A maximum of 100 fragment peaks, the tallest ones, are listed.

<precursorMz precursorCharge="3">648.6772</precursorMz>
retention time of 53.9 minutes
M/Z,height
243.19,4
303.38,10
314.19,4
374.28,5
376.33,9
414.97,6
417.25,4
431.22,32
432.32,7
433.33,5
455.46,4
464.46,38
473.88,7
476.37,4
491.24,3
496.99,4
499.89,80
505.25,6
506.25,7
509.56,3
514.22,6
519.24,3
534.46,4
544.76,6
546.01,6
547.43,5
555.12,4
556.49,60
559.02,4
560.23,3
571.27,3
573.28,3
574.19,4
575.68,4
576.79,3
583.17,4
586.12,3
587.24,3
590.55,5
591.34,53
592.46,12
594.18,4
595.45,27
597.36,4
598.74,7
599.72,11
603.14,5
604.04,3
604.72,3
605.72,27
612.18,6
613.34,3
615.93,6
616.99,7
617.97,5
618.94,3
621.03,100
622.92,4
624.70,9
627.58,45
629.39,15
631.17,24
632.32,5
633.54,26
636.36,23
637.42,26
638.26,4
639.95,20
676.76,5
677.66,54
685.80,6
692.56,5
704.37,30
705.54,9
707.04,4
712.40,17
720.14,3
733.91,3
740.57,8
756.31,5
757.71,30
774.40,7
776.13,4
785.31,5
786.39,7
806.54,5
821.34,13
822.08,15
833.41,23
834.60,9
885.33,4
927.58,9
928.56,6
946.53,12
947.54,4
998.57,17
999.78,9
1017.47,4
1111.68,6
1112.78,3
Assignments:
m/z 303.38: y2 +QR
m/z 374.28: y3 +A
m/z 431.22: y4 +G
m/z 591.34: y5 +C[+57.0215]
m/z 704.37: y6 +I
m/z 833.41: y7 +E
m/z 946.53: y8 +L
m/z 1017.47: y9 +A
m/z 571.27: b4
m/z 927.58: b7 +GEK[+42.0106]
m/z 464.46: b7^2
m/z 998.57: b8 +A
m/z 499.89: b8^2
m/z 1111.68: b9 +L
m/z 556.49: b9^2
m/z 621.03: b10^2 +E
m/z 677.66: b11^2 +I
m/z 757.71: b12^2 +C[+57.0215]
m/z 821.34: b14^2 +GA
m/z 573.28: y5-H2O
m/z 432.32: y4+i
m/z 592.46: y5+i
m/z 705.54: y6+i
m/z 834.60: y7+i
m/z 928.56: b7+i
m/z 947.54: y8+i
m/z 1112.78: b9+i
Rank 1: [+229.1629]-GVQGGEK[+42.0106]ALEIC[+57.0215]GAQR (0.99)
Mods: a TMT 6/10/11-plex tag on the N-terminus, acetylation on K7 and carbamidomethylation on C12
Protein: Testis-specific Y-encoded-like protein 1 (TSPYL1, Q9H0U9)
Protein's organism: Homo sapiens
Observed mass: 1943.010 Da
Residues whose order the peaks leave open: G1-G4, G5-K7, Q15-R16

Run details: Sample origin: Homo sapiens. Sample conditions: material: cells; health: high grade serous ovarian cancer; extract: acetyl-lysine peptide enrichment (acetylome); multiplexed conditions: cell line pairs (platinum-sensitive and resistant), carboplatin 8 h, 24 h or vehicle, plus bridge channel. Proteolysis: trypsin. The fragmentation method was CID, and the measurements were made on Orbitrap Fusion. MS2 resolution: low (0.5 m/z tolerance).